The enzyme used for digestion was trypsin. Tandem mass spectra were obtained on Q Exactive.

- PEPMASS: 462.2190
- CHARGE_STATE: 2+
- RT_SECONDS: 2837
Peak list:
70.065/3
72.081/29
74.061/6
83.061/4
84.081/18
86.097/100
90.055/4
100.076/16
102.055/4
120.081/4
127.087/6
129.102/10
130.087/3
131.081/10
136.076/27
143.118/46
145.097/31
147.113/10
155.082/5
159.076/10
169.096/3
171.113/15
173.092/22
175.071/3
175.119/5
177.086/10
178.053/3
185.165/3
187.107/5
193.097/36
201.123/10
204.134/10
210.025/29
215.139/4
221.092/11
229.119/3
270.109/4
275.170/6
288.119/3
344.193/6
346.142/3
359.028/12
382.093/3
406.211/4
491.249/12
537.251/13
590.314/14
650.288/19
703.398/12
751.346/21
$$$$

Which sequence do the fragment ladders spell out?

With a charge of 2+, the precursor at m/z 462.2190 amounts to 922.423 Da as a neutral molecule.

The y series goes from the C-terminus, and its starting value is water plus a proton (19.018):
y1 147.113: +128.095 = K
y2 204.134: +57.021 = G
y3 275.170: +71.036 = A
y4 406.211: +131.041 = M
y5 537.251: +131.040 = M
y7 751.346: +214.095 = possibly D + V (order not shown)
What is left from the last y ion to MH+: 172.08 = possibly A + T (order not shown)

b ions read from the N-terminal end; the starting point is a proton (1.007):
b2 173.092: +172.085 = possibly A + T (order not shown)
b3 288.119: +115.027 = D

The complement of y 537.251 lies 99.07 from b 288.119: V

So far the sequence reads {172.085}DVMMAGK, with masses in place of the unread parts.

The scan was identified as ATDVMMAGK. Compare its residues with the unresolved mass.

AT weighs 172.085, for the gap of 172.085.
Peptide mass: 922.425 Da (calculated).

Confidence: confident
Peak annotations: 72.081 -> immonium V, 74.061 -> immonium T, 84.081 -> immonium K-NH3, 129.102 -> y1-H2O+, 130.087 -> y1-NH3+, 145.097 -> a2+, 147.113 -> y1+, 155.082 -> b2-H2O+, 173.092 -> b2+, 187.107 -> y2-NH3+, 204.134 -> y2+, 270.109 -> b3-H2O+, 275.170 -> y3+, 288.119 -> b3+, 346.142 -> int(DVM), 406.211 -> y4+, 537.251 -> y5+, 751.346 -> y7+